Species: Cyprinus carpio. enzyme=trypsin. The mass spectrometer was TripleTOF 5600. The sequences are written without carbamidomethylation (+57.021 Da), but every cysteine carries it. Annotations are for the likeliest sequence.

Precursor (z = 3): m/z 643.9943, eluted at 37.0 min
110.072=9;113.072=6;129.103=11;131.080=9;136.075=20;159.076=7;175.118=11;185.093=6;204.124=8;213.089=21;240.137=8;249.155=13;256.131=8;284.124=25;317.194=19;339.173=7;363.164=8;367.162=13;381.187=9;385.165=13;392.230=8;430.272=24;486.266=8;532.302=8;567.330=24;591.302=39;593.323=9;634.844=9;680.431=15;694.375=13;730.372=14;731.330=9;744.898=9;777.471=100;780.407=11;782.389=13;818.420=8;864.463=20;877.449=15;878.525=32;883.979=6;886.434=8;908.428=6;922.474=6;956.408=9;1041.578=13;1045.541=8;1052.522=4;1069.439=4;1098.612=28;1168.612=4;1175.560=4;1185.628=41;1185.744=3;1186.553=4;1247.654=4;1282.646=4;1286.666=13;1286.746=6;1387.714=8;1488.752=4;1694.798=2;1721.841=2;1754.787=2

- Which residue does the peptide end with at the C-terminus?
  Arginine (R)

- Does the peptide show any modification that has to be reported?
  No, there is none to report.

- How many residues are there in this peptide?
  19 amino acid residues.

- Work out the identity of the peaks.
  175.12 y1+ | 317.19 y3+ | 430.27 y4+ | 567.33 y5+ | 680.43 y6+ | 777.47 y7+ | 878.53 y8+ | 1041.58 y9+ | 1098.61 y10+ | 1185.63 y11+ | 593.32 y11++ | 1286.67 y12+ | 1387.71 y13+ | 694.38 y13++ | 1488.75 y14+ | 744.90 y14++ | 780.41 y15++ | 591.30 y17+++ | 159.08 b2+ | 256.13 b3+ | 1168.61 y11-NH3+ | 634.84 y12-H2O++ | 877.45 y17-H2O++ | 131.08 a2+ | 185.09 int SP | 284.12 int PDA | 110.07 imm. H | 136.08 imm. Y

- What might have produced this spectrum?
  ASPDATTTSGYTPLHLAAR, secure